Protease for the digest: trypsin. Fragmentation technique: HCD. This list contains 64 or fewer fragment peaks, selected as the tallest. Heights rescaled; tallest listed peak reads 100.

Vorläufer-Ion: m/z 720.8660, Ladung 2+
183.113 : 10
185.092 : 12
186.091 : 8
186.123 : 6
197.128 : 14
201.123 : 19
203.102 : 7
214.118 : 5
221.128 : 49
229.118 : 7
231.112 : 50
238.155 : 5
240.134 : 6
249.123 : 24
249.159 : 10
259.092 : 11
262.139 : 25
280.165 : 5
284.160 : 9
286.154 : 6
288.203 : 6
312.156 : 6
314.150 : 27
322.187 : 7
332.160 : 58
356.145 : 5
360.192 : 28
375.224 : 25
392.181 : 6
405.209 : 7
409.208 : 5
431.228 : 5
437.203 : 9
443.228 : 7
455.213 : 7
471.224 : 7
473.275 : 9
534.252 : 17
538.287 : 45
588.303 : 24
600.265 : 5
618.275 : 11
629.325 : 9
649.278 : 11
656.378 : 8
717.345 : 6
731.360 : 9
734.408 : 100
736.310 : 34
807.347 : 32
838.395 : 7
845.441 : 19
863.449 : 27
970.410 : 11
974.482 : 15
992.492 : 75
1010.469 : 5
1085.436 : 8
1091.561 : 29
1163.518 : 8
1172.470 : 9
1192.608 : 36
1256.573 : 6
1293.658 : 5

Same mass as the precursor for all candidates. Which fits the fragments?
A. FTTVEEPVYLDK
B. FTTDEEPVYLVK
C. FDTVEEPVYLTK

A, sequence FTTVEEPVYLDK. Count of matched b and y ions: 10 for A, 4 for B and 1 for C.

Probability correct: 99%
Peaks accounted for: int TV-H2O (183.11), int TT-H2O (185.09), int PV (197.13), int TV (201.12), int TT (203.10), a2 (221.13), int VE (229.12), b2-H2O (231.11), b2 (249.12), int EE (259.09), y2 (262.14), b3-H2O (332.16), int EEP (356.15), int PVY (360.19), y3 (375.22), int YLD (392.18), b4-H2O (431.23), int VEEP (455.21), int PVYL (473.28), y4 (538.29), int PVYLD (588.30), y6 (734.41), y7-H2O (845.44), y7 (863.45), y8-H2O (974.48), y8 (992.49), y9 (1091.56), y10 (1192.61), y11 (1293.66)